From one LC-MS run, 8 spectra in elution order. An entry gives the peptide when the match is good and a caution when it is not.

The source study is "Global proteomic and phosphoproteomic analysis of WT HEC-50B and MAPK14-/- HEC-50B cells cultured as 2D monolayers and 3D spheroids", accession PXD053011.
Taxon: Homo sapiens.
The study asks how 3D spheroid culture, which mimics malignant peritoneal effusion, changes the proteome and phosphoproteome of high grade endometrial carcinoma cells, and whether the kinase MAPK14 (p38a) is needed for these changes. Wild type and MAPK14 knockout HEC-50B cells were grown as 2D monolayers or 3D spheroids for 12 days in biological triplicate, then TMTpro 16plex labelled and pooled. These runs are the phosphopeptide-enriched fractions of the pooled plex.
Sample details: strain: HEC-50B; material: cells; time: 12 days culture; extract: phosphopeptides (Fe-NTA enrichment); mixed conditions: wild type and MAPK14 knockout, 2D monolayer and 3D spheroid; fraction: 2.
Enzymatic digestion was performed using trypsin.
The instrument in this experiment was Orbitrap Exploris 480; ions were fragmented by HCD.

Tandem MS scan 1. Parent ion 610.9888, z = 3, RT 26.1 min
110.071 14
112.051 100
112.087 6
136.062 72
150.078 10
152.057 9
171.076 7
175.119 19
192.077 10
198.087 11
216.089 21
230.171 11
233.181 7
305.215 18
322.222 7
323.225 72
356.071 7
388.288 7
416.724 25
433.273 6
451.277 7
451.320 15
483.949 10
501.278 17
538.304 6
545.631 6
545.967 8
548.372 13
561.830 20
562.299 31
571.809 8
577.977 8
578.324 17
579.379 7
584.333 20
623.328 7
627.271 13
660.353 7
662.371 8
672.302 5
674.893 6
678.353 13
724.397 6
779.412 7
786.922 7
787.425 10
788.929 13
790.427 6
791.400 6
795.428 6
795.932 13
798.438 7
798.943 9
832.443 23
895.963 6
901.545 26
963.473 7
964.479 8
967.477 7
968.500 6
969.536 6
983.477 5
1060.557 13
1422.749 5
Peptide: (+304.21)-QC(+57.02)RT(+79.97)PPQQK(+304.21) (0.90)
Modifications: a TMTpro tag on the N-terminus, carbamidomethylation on C2, phosphorylation on T4 and a TMTpro tag on K9
Error: -1.2 ppm
Share of listed intensity explained: 15%
From protein: DENN domain-containing protein 5B (DENND5B, Q6ZUT9)
Precursor neutral mass: 1829.945 Da
Residues whose order the peaks leave open: C2-T4, P5-Q7
Labelled peaks:
110.071 14 ?
112.051 100 ?
112.087 6 imm R-NH3
136.062 72 ?
150.078 10 ?
152.057 9 ?
171.076 7 ?
175.119 19 ?
192.077 10 ?
198.087 11 ?
216.089 21 ?
230.171 11 ?
233.181 7 ?
305.215 18 whole tag
322.222 7 ?
323.225 72 ?
356.071 7 ?
388.288 7 ?
416.724 25 b4-H3PO4++
433.273 6 b1
451.277 7 y5++
451.320 15 y1
483.949 10 ?
501.278 17 ?
538.304 6 ?
545.631 6 ?
545.967 8 ?
548.372 13 ?
561.830 20 ?
562.299 31 ?
571.809 8 ?
577.977 8 ?
578.324 17 ?
579.379 7 y2
584.333 20 ?
623.328 7 ?
627.271 13 ?
660.353 7 ?
662.371 8 ?
672.302 5 ?
674.893 6 ?
678.353 13 ?
724.397 6 ?
779.412 7 ?
786.922 7 ?
787.425 10 ?
788.929 13 ?
790.427 6 ?
791.400 6 ?
795.428 6 ?
795.932 13 ?
798.438 7 ?
798.943 9 ?
832.443 23 b4-H3PO4
895.963 6 ?
901.545 26 y5
963.473 7 ?
964.479 8 ?
967.477 7 ?
968.500 6 ?
969.536 6 ?
983.477 5 ?
1060.557 13 ?
1422.749 5 ?

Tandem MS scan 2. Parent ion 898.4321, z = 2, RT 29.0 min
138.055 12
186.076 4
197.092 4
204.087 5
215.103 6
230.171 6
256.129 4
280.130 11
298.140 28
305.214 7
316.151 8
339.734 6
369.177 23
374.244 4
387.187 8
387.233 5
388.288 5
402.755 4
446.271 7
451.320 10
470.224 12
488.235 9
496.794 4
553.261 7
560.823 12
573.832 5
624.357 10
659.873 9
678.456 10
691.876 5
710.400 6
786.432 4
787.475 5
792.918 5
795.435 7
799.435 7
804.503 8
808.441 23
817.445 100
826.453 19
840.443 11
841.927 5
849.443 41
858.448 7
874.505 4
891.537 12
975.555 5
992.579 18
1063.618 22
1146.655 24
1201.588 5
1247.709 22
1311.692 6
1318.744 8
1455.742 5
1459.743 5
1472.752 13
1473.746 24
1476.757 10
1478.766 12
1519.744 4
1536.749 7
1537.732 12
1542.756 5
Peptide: (+42.01)-ATTATM(+15.99)ATSGS(+79.97)ARK(+304.21) (0.99)
Modifications: acetylation on the N-terminus, oxidation on M6, phosphorylation on S11 and a TMTpro tag on K14
Error: -0.6 ppm
Share of listed intensity explained: 34%
From protein: Eukaryotic initiation factor 4A-III (EIF4A3, P38919)
Precursor neutral mass: 1794.850 Da
Residues whose order the peaks leave open: A1-T2, M6-S11, A12-R13
Labelled peaks:
138.055 12 ?
186.076 4 ?
197.092 4 b2-H2O
204.087 5 ?
215.103 6 b2
230.171 6 ?
256.129 4 ?
280.130 11 ?
298.140 28 b3-H2O
305.214 7 whole tag
316.151 8 b3
339.734 6 ?
369.177 23 b4-H2O
374.244 4 ?
387.187 8 b4
387.233 5 ?
388.288 5 ?
402.755 4 ?
446.271 7 ?
451.320 10 y1
470.224 12 b5-H2O
488.235 9 b5
496.794 4 y7-H3PO4++
553.261 7 ?
560.823 12 ?
573.832 5 ?
624.357 10 ?
659.873 9 ?
678.456 10 y3
691.876 5 y11-H3PO4++
710.400 6 ?
786.432 4 ?
787.475 5 ?
792.918 5 y13-H3PO4++
795.435 7 ?
799.435 7 ?
804.503 8 y5-H3PO4
808.441 23 ?
817.445 100 ?
826.453 19 ?
840.443 11 ?
841.927 5 ?
849.443 41 prec-H3PO4++
858.448 7 ?
874.505 4 ?
891.537 12 y6-H3PO4
975.555 5 ?
992.579 18 y7-H3PO4
1063.618 22 y8-H3PO4
1146.655 24 ?
1201.588 5 ?
1247.709 22 ?
1311.692 6 y10-H3PO4
1318.744 8 ?
1455.742 5 ?
1459.743 5 ?
1472.752 13 ?
1473.746 24 ?
1476.757 10 ?
1478.766 12 ?
1519.744 4 ?
1536.749 7 ?
1537.732 12 ?
1542.756 5 ?

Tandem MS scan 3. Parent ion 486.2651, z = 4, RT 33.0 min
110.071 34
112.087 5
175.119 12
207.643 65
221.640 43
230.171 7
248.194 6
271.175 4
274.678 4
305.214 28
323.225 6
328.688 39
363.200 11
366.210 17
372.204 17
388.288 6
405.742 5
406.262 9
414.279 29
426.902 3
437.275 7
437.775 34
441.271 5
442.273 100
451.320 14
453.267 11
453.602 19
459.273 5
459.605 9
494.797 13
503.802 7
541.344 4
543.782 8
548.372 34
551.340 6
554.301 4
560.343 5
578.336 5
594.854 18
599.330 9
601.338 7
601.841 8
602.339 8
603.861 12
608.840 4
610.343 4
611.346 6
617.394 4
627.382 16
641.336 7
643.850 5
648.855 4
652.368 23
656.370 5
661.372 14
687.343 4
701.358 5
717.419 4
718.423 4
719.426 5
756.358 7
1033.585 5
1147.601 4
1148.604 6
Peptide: (+304.21)-HVDSLSQRS(+79.97)PK(+304.21) (0.65); (+304.21)-HVDSLS(+79.97)QRSPK(+304.21) (0.20); (+304.21)-HVDS(+79.97)LSQRSPK(+304.21) (0.10)
From protein: Septin-9 (SEPTIN9, Q9UHD8)
Precursor neutral mass: 1941.031 Da
Labelled peaks under the best match:
110.071 34 imm H
112.087 5 imm R-NH3
175.119 12 ?
207.643 65 ?
221.640 43 b1++
230.171 7 ?
248.194 6 ?
271.175 4 b2++
274.678 4 ?
305.214 28 whole tag
323.225 6 ?
328.688 39 b3++
363.200 11 b4-H2O++
366.210 17 ?
372.204 17 b4++
388.288 6 ?
405.742 5 ?
406.262 9 ?
414.279 29 a1
426.902 3 ?
437.275 7 ?
437.775 34 ?
441.271 5 ?
442.273 100 b1
451.320 14 y1
453.267 11 ?
453.602 19 ?
459.273 5 ?
459.605 9 ?
494.797 13 y6-H3PO4++
503.802 7 ?
541.344 4 b2
543.782 8 y6++
548.372 34 y2
551.340 6 y7-H3PO4++
554.301 4 ?
560.343 5 ?
578.336 5 ?
594.854 18 y8-H3PO4++
599.330 9 ?
601.338 7 ?
601.841 8 ?
602.339 8 ?
603.861 12 ?
608.840 4 ?
610.343 4 ?
611.346 6 ?
617.394 4 y3-H3PO4
627.382 16 ?
641.336 7 ?
643.850 5 y8++
648.855 4 b9-H3PO4++
652.368 23 y9-H3PO4++
656.370 5 b3
661.372 14 ?
687.343 4 ?
701.358 5 y9++
717.419 4 ?
718.423 4 ?
719.426 5 ?
756.358 7 ?
1033.585 5 ?
1147.601 4 ?
1148.604 6 ?

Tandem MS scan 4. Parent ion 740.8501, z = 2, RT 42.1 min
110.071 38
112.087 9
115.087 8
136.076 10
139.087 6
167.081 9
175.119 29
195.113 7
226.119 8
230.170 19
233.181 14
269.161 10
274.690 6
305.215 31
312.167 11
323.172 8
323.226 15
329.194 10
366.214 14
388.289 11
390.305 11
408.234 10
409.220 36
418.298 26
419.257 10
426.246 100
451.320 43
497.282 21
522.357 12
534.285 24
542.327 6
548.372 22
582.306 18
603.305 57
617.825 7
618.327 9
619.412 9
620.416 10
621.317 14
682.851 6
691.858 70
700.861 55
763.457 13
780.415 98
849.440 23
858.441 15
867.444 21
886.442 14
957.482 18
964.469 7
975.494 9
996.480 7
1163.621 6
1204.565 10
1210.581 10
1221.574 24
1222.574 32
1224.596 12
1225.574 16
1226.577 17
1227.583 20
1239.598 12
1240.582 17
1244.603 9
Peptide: (+304.21)-NDS(+79.97)PWAPPGR (0.99)
Modifications: a TMTpro tag on the N-terminus and phosphorylation on S3
Error: +1.6 ppm
Share of listed intensity explained: 47%
From protein: Zinc finger protein 217 (ZNF217, O75362)
Precursor neutral mass: 1479.686 Da
Residues whose order the peaks leave open: P4-W5, P8-G9
Labelled peaks:
110.071 38 ?
112.087 9 imm R-NH3
115.087 8 ?
136.076 10 ?
139.087 6 ?
167.081 9 ?
175.119 29 y1
195.113 7 int(PP)
226.119 8 ?
230.170 19 ?
233.181 14 ?
269.161 10 ?
274.690 6 ?
305.215 31 whole tag
312.167 11 y3-NH3
323.172 8 int(APPG)
323.226 15 ?
329.194 10 y3
366.214 14 ?
388.289 11 ?
390.305 11 ?
408.234 10 y4-H2O
409.220 36 y4-NH3
418.298 26 ?
419.257 10 b1
426.246 100 y4
451.320 43 ?
497.282 21 y5
522.357 12 ?
534.285 24 b2
542.327 6 ?
548.372 22 ?
582.306 18 ?
603.305 57 b3-H3PO4
617.825 7 ?
618.327 9 ?
619.412 9 ?
620.416 10 ?
621.317 14 ?
682.851 6 ?
691.858 70 prec-H3PO4++
700.861 55 ?
763.457 13 ?
780.415 98 y7
849.440 23 y8-H3PO4
858.441 15 ?
867.444 21 ?
886.442 14 b5-H3PO4
957.482 18 b6-H3PO4
964.469 7 y9-H3PO4
975.494 9 ?
996.480 7 ?
1163.621 6 ?
1204.565 10 ?
1210.581 10 ?
1221.574 24 ?
1222.574 32 ?
1224.596 12 ?
1225.574 16 ?
1226.577 17 ?
1227.583 20 ?
1239.598 12 ?
1240.582 17 ?
1244.603 9 ?

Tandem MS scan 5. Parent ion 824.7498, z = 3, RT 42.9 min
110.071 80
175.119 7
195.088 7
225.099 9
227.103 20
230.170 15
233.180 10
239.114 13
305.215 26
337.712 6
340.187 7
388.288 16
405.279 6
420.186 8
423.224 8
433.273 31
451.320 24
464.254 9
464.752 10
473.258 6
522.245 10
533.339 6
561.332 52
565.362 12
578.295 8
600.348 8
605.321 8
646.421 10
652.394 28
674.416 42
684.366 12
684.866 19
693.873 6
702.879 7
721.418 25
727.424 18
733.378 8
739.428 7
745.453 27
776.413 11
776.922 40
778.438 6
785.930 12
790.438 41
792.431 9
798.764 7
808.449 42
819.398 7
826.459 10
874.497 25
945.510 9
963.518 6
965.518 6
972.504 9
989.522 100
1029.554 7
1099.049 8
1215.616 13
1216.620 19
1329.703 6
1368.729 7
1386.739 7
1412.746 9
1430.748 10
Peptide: (+304.21)-QQIAEDPELTHSS(+79.97)SNK(+304.21) (0.75); (+304.21)-QQIAEDPELTHS(+79.97)SSNK(+304.21) (0.20)
From protein: Ras-related protein Rab-23 (RAB23, Q9ULC3)
Precursor neutral mass: 2471.228 Da
Labelled peaks under the best match:
110.071 80 imm H
175.119 7 ?
195.088 7 ?
225.099 9 int(HS)
227.103 20 int(PE)
230.170 15 ?
233.180 10 ?
239.114 13 int(TH)
305.215 26 whole tag
337.712 6 ?
340.187 7 int(PEL)
388.288 16 ?
405.279 6 a1
420.186 8 ?
423.224 8 ?
433.273 31 b1
451.320 24 y1
464.254 9 ?
464.752 10 ?
473.258 6 y6-H3PO4++
522.245 10 y6++
533.339 6 a2
561.332 52 b2
565.362 12 y2
578.295 8 int(PELTH)
600.348 8 ?
605.321 8 ?
646.421 10 a3
652.394 28 y3
674.416 42 b3
684.366 12 ?
684.866 19 ?
693.873 6 ?
702.879 7 ?
721.418 25 y4-H3PO4
727.424 18 ?
733.378 8 ?
739.428 7 ?
745.453 27 b4
776.413 11 ?
776.922 40 ?
778.438 6 ?
785.930 12 ?
790.438 41 ?
792.431 9 ?
798.764 7 ?
808.449 42 y5-H3PO4
819.398 7 y4
826.459 10 ?
874.497 25 b5
945.510 9 y6-H3PO4
963.518 6 ?
965.518 6 ?
972.504 9 b6-NH3
989.522 100 b6
1029.554 7 ?
1099.049 8 ?
1215.616 13 b8
1216.620 19 b8 13C
1329.703 6 ?
1368.729 7 ?
1386.739 7 ?
1412.746 9 ?
1430.748 10 ?

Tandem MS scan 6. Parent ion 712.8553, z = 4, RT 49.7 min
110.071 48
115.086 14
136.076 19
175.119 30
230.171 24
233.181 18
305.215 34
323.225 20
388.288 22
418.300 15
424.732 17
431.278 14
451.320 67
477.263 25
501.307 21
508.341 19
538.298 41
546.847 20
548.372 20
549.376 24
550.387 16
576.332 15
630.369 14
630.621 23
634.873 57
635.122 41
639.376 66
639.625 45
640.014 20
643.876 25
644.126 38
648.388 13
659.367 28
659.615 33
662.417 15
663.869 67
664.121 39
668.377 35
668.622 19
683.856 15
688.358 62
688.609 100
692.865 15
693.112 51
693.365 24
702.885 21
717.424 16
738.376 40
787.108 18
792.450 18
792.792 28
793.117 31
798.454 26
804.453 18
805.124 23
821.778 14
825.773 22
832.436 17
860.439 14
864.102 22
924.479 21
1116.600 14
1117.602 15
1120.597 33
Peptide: (+304.21)-GNRTDGS(+79.97)ISGDRQPVTVADYISR (0.55); (+304.21)-GNRTDGSIS(+79.97)GDRQPVTVADYISR (0.15); (+304.21)-GNRT(+79.97)DGSISGDRQPVTVADYISR (0.15)
From protein: RNA-binding protein FXR2 (FXR2, P51116)
Precursor neutral mass: 2847.392 Da
Labelled peaks under the best match:
110.071 48 ?
115.086 14 ?
136.076 19 imm Y
175.119 30 y1
230.171 24 ?
233.181 18 ?
305.215 34 whole tag
323.225 20 ?
388.288 22 ?
418.300 15 ?
424.732 17 b5++
431.278 14 ?
451.320 67 ?
477.263 25 ?
501.307 21 ?
508.341 19 ?
538.298 41 y4
546.847 20 ?
548.372 20 ?
549.376 24 ?
550.387 16 ?
576.332 15 ?
630.369 14 ?
630.621 23 ?
634.873 57 ?
635.122 41 ?
639.376 66 ?
639.625 45 ?
640.014 20 ?
643.876 25 ?
644.126 38 ?
648.388 13 ?
659.367 28 ?
659.615 33 ?
662.417 15 ?
663.869 67 ?
664.121 39 ?
668.377 35 ?
668.622 19 ?
683.856 15 ?
688.358 62 prec-H3PO4++++
688.609 100 prec-H3PO4++++ 13C
692.865 15 ?
693.112 51 ?
693.365 24 ?
702.885 21 y12++
717.424 16 ?
738.376 40 ?
787.108 18 ?
792.450 18 ?
792.792 28 ?
793.117 31 ?
798.454 26 ?
804.453 18 ?
805.124 23 ?
821.778 14 ?
825.773 22 ?
832.436 17 ?
860.439 14 ?
864.102 22 ?
924.479 21 y8
1116.600 14 ?
1117.602 15 ?
1120.597 33 y10

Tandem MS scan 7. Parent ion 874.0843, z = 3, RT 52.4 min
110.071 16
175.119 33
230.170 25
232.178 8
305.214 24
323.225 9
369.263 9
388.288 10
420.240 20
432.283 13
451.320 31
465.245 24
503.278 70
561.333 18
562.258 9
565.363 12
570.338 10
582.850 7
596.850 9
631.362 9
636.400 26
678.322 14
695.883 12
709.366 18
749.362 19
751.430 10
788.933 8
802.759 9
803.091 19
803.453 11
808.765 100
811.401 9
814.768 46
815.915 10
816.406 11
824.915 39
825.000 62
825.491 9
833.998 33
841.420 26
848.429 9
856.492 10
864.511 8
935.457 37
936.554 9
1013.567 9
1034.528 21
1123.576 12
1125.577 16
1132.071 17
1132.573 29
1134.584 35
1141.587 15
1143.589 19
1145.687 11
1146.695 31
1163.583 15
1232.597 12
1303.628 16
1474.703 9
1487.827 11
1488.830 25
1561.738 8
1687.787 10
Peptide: (+304.21)-K(+304.21)GS(+79.97)SGNAS(+79.97)EVSVAC(+57.02)LTER (0.95)
Modifications: a TMTpro tag on the N-terminus, a TMTpro tag on K1, phosphorylation on S3, phosphorylation on S8 and carbamidomethylation on C14
Error: +1.9 ppm
Share of listed intensity explained: 23%
From protein: Cytospin-A (SPECC1L, Q69YQ0)
Precursor neutral mass: 2619.231 Da
Residues whose order the peaks leave open: G2-S8, C14-E17
Labelled peaks:
110.071 16 ?
175.119 33 y1
230.170 25 ?
232.178 8 ?
305.214 24 whole tag
323.225 9 ?
369.263 9 b1++
388.288 10 ?
420.240 20 ?
432.283 13 b3-H3PO4++
451.320 31 ?
465.245 24 ?
503.278 70 ?
561.333 18 b6-H3PO4++
562.258 9 ?
565.363 12 ?
570.338 10 ?
582.850 7 ?
596.850 9 b7-H3PO4++
631.362 9 ?
636.400 26 ?
678.322 14 y5
695.883 12 ?
709.366 18 ?
749.362 19 y6
751.430 10 ?
788.933 8 ?
802.759 9 ?
803.091 19 ?
803.453 11 ?
808.765 100 ?
811.401 9 ?
814.768 46 ?
815.915 10 ?
816.406 11 ?
824.915 39 ?
825.000 62 ?
825.491 9 ?
833.998 33 ?
841.420 26 prec-H3PO4+++
848.429 9 y7
856.492 10 ?
864.511 8 ?
935.457 37 y8
936.554 9 ?
1013.567 9 ?
1034.528 21 y9
1123.576 12 ?
1125.577 16 ?
1132.071 17 ?
1132.573 29 ?
1134.584 35 ?
1141.587 15 ?
1143.589 19 ?
1145.687 11 ?
1146.695 31 ?
1163.583 15 y10
1232.597 12 y11-H3PO4
1303.628 16 y12-H3PO4
1474.703 9 y14-H3PO4
1487.827 11 ?
1488.830 25 ?
1561.738 8 y15-H3PO4
1687.787 10 ?

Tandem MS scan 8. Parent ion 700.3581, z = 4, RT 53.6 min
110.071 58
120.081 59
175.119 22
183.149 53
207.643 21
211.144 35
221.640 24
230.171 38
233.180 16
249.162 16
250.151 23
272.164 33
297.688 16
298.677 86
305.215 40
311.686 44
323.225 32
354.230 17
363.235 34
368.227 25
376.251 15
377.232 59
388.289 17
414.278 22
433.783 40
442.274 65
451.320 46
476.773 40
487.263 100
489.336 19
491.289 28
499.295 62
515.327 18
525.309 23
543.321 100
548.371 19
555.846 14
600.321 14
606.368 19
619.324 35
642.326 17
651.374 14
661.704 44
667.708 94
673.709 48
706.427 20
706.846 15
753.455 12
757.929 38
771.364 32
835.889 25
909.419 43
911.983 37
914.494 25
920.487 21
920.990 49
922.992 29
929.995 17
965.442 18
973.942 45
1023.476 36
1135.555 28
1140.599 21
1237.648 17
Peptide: (+304.21)-HTPLVEFEEEESDK(+304.21)RESE (0.99)
Modifications: a TMTpro tag on the N-terminus and a TMTpro tag on K14
Error: +4.6 ppm
Share of listed intensity explained: 39%
From protein: Methylcrotonoyl-CoA carboxylase subunit alpha, mitochondrial (MCCC1, Q96RQ3)
Precursor neutral mass: 2797.403 Da
Residues whose order the peaks leave open: P3-L4, E11-D13, K14-E18
Labelled peaks:
110.071 58 imm H
120.081 59 imm F
175.119 22 ?
183.149 53 ?
207.643 21 ?
211.144 35 ?
221.640 24 b1++
230.171 38 ?
233.180 16 ?
249.162 16 ?
250.151 23 ?
272.164 33 b2++
297.688 16 ?
298.677 86 ?
305.215 40 whole tag
311.686 44 b3-H2O++
323.225 32 ?
354.230 17 ?
363.235 34 ?
368.227 25 b4-H2O++
376.251 15 ?
377.232 59 b4++
388.289 17 ?
414.278 22 a1
433.783 40 ?
442.274 65 b1
451.320 46 ?
476.773 40 y5++
487.263 100 ?
489.336 19 ?
491.289 28 b6++
499.295 62 ?
515.327 18 a2
525.309 23 b2-H2O
543.321 100 b2
548.371 19 ?
555.846 14 ?
600.321 14 ?
606.368 19 ?
619.324 35 ?
642.326 17 y8++
651.374 14 ?
661.704 44 ?
667.708 94 ?
673.709 48 ?
706.427 20 ?
706.846 15 y9++
753.455 12 b4
757.929 38 ?
771.364 32 y10++
835.889 25 y11++
909.419 43 y12++
911.983 37 ?
914.494 25 ?
920.487 21 ?
920.990 49 ?
922.992 29 ?
929.995 17 ?
965.442 18 ?
973.942 45 y13++
1023.476 36 y14++
1135.555 28 ?
1140.599 21 ?
1237.648 17 ?